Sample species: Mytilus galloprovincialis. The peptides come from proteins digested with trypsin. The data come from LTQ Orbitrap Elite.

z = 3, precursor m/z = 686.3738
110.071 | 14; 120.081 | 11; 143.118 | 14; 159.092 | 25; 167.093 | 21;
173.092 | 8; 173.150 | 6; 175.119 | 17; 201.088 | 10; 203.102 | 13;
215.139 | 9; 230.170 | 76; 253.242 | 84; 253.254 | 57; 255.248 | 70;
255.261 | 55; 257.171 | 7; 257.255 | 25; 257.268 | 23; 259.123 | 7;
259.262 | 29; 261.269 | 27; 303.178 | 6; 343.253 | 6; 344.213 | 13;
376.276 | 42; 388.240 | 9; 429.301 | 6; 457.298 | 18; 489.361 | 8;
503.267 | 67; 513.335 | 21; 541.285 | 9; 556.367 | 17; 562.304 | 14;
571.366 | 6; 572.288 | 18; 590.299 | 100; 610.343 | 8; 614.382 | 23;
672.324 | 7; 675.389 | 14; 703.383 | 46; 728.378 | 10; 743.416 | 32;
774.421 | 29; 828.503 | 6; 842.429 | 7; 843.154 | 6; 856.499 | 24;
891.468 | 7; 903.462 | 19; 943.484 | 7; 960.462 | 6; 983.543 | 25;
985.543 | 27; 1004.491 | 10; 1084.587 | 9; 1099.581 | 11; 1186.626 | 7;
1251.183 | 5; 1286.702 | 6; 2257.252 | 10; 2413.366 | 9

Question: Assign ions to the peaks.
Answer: {"y1": 376.276, "y2": 513.335, "y2²⁺": 257.171, "y3": 614.382, "y13³⁺": 572.288, "b1": 343.253, "b3": 571.366, "b5": 743.416, "b6": 856.499, "b7": 985.543, "b8": 1099.581, "b9": 1186.626, "a6": 828.503, "imm H": 110.071, "imm W": 159.092, "tag ion": 230.170}

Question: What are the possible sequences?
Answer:
1. (tmt)-LVEDGLENSWATHK(tmt) [confident, 99%]